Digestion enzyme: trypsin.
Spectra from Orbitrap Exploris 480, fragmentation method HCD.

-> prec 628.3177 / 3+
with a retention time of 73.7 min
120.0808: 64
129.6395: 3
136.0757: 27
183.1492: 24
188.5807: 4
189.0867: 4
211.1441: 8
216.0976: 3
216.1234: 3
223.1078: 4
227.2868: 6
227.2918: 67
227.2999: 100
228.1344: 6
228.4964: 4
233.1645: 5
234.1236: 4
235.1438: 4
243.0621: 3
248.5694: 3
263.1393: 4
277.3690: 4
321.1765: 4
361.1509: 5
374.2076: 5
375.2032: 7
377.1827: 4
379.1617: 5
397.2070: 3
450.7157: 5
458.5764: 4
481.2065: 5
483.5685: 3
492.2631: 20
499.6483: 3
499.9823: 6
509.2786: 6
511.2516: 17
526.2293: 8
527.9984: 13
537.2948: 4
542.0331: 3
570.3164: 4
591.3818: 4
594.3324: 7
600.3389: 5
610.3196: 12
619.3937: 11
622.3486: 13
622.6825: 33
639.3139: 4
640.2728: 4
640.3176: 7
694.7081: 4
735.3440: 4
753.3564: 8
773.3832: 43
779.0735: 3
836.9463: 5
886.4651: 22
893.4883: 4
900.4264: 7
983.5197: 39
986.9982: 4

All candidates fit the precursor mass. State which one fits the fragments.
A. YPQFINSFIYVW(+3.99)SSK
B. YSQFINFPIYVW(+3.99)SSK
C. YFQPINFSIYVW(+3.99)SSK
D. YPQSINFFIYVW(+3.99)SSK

B (YSQFINFPIYVW(+3.99)SSK). For the b and y ions, the match counts are 5 for A, 12 for B, 5 for C and 5 for D.

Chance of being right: 90%
Marked peaks:
120.0808 imm F
136.0757 imm Y
183.1492 PI-CO internal
211.1441 PI internal
216.0976 SQ internal
223.1078 a2
228.1344 IN internal
235.1438 YV-CO internal
263.1393 YV internal
321.1765 y3
361.1509 b3-H2O
374.2076 PIY internal
375.2032 FIN internal
377.1827 VW(+3.99)S internal
379.1617 b3
492.2631 y8²⁺
511.2516 y4
526.2293 b4
610.3196 y5
639.3139 b5
735.3440 b6-H2O
753.3564 b6
773.3832 y6
886.4651 y7
900.4264 b7
983.5197 y8